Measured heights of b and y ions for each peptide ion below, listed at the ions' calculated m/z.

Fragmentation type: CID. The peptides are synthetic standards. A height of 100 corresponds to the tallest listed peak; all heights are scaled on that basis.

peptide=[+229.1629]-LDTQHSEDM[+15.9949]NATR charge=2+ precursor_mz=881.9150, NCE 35
<peaks>
458.281 = 56 b2
608.282 = 56 y5
687.387 = 22 b4
723.309 = 11 y6
824.446 = 22 b5
852.352 = 11 y7
1040.521 = 11 b7
1076.443 = 11 y9
1155.548 = 100 b8
1305.549 = 33 y11
</peaks>

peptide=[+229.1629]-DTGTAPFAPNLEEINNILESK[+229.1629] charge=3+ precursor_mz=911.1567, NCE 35
<peaks>
376.276 = 34 y1
463.308 = 56 y2
592.350 = 44 y3
604.314 = 9 b4
644.869 = 3 y9++
675.351 = 81 b5
705.434 = 97 y4
765.932 = 3 y11++
818.518 = 16 y5
871.480 = 37 y13++
919.472 = 25 b7
932.561 = 28 y6
990.509 = 100 b8
1029.059 = 16 y16++
1046.604 = 37 y7
1064.578 = 3 y17++
1159.688 = 9 y8
1201.605 = 3 b10
1288.731 = 12 y9
1314.689 = 6 b11
1417.774 = 6 y10
1443.732 = 9 b12
1572.774 = 6 b13
1685.858 = 6 b14
</peaks>

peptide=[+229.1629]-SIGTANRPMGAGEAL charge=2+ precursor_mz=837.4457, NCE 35
<peaks>
317.202 = 6 b1
430.286 = 4 b2
465.272 = 3 b7++
487.308 = 4 b3
579.319 = 3 b9++
588.355 = 4 b4
607.829 = 5 b10++
622.806 = 3 y13++
643.348 = 5 b11++
659.393 = 3 b5
671.859 = 9 b12++
679.348 = 2 y14++
736.380 = 54 b13++
745.355 = 8 y8
771.898 = 54 b14++
773.435 = 100 b6
901.456 = 3 y9
929.537 = 7 b7
1015.499 = 4 y10
1086.536 = 5 y11
1157.630 = 1 b9
1187.584 = 2 y12
1214.651 = 2 b10
1244.605 = 12 y13
1285.688 = 1 b11
1357.689 = 8 y14
</peaks>

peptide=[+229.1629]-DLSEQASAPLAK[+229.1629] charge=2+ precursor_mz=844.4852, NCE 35
<peaks>
345.197 = 19 b1
376.276 = 19 y1
447.313 = 17 y2
458.281 = 11 b2
545.313 = 13 b3
560.397 = 3 y3
657.450 = 100 y4
674.356 = 28 b4
728.487 = 25 y5
802.414 = 35 b5
815.519 = 36 y6
873.452 = 31 b6
886.556 = 26 y7
960.484 = 28 b7
1014.615 = 28 y8
1031.521 = 43 b8
1128.573 = 2 b9
1143.657 = 8 y9
1230.689 = 12 y10
1241.657 = 8 b10
1312.695 = 8 b11
1343.773 = 8 y11
</peaks>

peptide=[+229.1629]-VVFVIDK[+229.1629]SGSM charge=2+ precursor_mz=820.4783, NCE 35
<peaks>
329.239 = 36 b1
427.218 = 2 y6++
428.307 = 40 b2
575.375 = 43 b3
630.410 = 39 b7++
656.363 = 2 y10++
673.926 = 20 b8++
674.444 = 62 b4
702.437 = 26 b9++
738.402 = 100 y5
745.953 = 44 b10++
787.528 = 23 b5
853.429 = 31 y6
902.555 = 73 b6
966.513 = 41 y7
1065.581 = 30 y8
1212.650 = 42 y9
1311.718 = 38 y10
</peaks>

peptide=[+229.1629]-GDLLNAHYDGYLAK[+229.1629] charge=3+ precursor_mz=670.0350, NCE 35
<peaks>
287.192 = 5 b1
376.276 = 33 y1
402.219 = 13 b2
447.313 = 78 y2
448.258 = 25 y6++
475.766 = 45 b7++
515.303 = 10 b3
529.790 = 3 y7++
557.298 = 52 b8++
560.397 = 63 y3
598.319 = 24 y8++
614.812 = 100 b9++
628.387 = 11 b4
633.838 = 6 y9++
643.322 = 70 b10++
690.859 = 2 y10++
723.460 = 18 y4
724.854 = 42 b11++
742.430 = 20 b5
747.401 = 2 y11++
780.482 = 53 y5
781.396 = 94 b12++
803.943 = 16 y12++
813.467 = 69 b6
816.915 = 26 b13++
861.457 = 2 y13++
895.509 = 58 y6
950.526 = 9 b7
1058.572 = 31 y7
1195.631 = 2 y8
</peaks>

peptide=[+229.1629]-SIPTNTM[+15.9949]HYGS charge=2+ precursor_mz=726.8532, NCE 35
<peaks>
317.202 = 8 b1
326.135 = 1 y3
413.163 = 6 y7++
430.286 = 22 b2
463.194 = 14 y4
463.687 = 3 y8++
564.289 = 74 b8++
610.229 = 5 y5
628.387 = 6 b4
645.821 = 100 b9++
674.332 = 76 b10++
711.277 = 4 y6
742.430 = 7 b5
825.320 = 3 y7
843.477 = 12 b6
926.367 = 11 y8
990.513 = 34 b7
1023.420 = 17 y9
1127.572 = 7 b8
1136.504 = 1 y10
</peaks>

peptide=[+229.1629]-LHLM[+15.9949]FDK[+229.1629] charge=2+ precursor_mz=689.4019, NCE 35
<peaks>
343.254 = 32 b1
376.276 = 100 y1
480.313 = 32 b2
491.303 = 9 y2
518.278 = 22 y6++
593.397 = 36 b3
638.371 = 53 y3
740.433 = 8 b4
785.406 = 20 y4
887.501 = 4 b5
898.491 = 16 y5
1002.528 = 54 b6
1035.549 = 24 y6
</peaks>